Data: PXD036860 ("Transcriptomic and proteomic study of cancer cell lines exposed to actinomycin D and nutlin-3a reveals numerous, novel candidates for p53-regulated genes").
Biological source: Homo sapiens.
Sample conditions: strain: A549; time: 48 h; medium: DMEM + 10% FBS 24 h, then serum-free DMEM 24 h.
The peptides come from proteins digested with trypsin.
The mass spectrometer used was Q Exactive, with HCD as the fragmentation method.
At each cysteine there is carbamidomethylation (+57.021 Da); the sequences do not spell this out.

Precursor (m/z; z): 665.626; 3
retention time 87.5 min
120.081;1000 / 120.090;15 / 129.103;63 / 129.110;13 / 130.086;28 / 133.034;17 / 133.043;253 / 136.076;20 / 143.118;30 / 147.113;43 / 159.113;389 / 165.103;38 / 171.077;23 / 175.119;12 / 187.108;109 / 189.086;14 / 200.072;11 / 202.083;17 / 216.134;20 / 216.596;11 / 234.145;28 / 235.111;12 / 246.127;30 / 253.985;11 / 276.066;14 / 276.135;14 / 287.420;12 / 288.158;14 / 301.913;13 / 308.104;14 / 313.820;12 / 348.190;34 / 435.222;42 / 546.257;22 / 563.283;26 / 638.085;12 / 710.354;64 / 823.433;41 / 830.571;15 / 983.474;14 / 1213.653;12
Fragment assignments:
y1 +K 147.113
y2 +S 234.145
y3 +N 348.190
y4 +S 435.222
y5 +Q 563.283
y6 +F 710.354
y7 +L 823.433
y8 +C 983.474
b2 +SV 187.108
b3 +T 288.158
y1-H2O 129.103
y1-NH3 130.086
y2-H2O 216.134
y5-NH3 546.257
a2 159.113
internal TS-H2O 171.077
internal TS 189.086
internal SN 202.083
internal DC 276.066
internal FQ 276.135
F immonium 120.081
C(cam) immonium 133.043
Rank 1: SVTDCTSNFCLFQSNSK (confident)
PTMs: only the fixed ones
Calculated monoisotopic mass: 1993.8510 Da
Intensity explained: 88%
Cleavages seen: 10 of 16
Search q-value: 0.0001
Organism: Bos taurus
Measured neutral mass: 1993.856 Da
Stretches of unproven order: S1-V2, D4-F9